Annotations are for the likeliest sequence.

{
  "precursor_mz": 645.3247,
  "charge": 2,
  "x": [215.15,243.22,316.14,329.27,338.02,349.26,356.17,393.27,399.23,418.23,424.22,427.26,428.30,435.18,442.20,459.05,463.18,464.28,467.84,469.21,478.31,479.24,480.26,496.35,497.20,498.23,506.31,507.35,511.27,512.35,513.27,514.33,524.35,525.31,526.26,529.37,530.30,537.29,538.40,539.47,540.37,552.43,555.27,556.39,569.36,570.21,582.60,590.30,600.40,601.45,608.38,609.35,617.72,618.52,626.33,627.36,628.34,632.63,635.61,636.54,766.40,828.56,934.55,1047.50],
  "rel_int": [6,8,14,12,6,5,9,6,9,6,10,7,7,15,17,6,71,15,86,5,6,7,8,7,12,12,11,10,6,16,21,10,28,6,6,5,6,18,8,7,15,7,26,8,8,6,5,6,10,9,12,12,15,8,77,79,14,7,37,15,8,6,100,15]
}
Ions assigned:
  349.26 y3
  635.61 y6
  766.40 y7
  934.55 y9
  467.84 y9++
  1047.50 y10
  243.22 b2
  356.17 b3
  524.35 b5
  435.18 b4-H2O
  506.31 b5-H2O
  215.15 a2
  496.35 a5
  525.31 b5 isotope
Assignment: EILPAMQSADSK
Reliability: 0.99
Elemental formula: C54H92N14O20S | Monoisotopic mass: 1288.6333 Da | Explained intensity: 33%

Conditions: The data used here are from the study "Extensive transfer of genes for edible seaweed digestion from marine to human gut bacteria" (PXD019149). Organism(s): Bacteroides thetaiotaomicron. Recorded for this sample: strain: 3731. Proteolysis was carried out with trypsin. Recorded on LTQ Orbitrap Classic. Fragment masses are of low resolution, good to about 0.5 m/z.